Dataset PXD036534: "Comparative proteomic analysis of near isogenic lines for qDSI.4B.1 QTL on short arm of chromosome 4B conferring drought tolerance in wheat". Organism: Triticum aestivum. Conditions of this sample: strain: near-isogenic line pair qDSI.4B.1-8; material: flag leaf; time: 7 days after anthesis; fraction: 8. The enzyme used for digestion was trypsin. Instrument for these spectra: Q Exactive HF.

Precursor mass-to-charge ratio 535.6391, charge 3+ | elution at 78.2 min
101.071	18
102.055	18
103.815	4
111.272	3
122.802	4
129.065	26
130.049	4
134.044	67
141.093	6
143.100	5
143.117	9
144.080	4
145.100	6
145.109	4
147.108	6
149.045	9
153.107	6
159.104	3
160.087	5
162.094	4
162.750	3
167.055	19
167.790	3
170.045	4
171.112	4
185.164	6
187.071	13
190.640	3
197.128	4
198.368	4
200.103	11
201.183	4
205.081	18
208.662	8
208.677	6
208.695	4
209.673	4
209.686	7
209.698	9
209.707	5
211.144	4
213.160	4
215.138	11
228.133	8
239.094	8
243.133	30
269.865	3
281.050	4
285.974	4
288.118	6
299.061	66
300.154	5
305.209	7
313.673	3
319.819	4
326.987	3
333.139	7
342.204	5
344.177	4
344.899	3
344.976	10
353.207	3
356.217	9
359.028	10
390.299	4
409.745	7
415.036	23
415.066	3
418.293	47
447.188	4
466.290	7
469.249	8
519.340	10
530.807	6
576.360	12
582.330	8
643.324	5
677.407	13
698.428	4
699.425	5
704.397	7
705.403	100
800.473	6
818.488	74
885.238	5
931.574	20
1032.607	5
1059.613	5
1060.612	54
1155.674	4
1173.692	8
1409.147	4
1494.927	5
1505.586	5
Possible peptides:
#1 (+304.21)-ITGEILEIVAGAD | 99%
Mods: an iTRAQ 8-plex tag on the N-terminus
Molecular formula: C64[13C]7H121N16[15N]O24
Calculated monoisotopic mass: 1603.8976 Da
Error: -1.3 ppm
Intensity explained: 60%
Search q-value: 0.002
Peak labels: [(101.071, "int. AG-CO"), (102.055, "imm. E"), (129.065, "int. AG"), (134.044, "y1"), (143.117, "int. VA-CO"), (171.112, "int. VA"), (185.164, "int. IV-CO"), (187.071, "y2-H2O"), (200.103, "int. AGA"), (205.081, "y2"), (213.160, "int. IV"), (215.138, "int. EI-CO"), (228.133, "int. VAG"), (243.133, "int. EI"), (288.118, "int. TGE"), (300.154, "int. GEI"), (305.209, "intact tag"), (333.139, "y4"), (356.217, "int. EIL"), (390.299, "a1"), (418.293, "b1"), (519.340, "b2"), (576.360, "b3"), (677.407, "a4"), (705.403, "b4"), (800.473, "b5-H2O"), (818.488, "b5"), (931.574, "b6"), (1060.612, "b7"), (1155.674, "b8-H2O"), (1173.692, "b8")]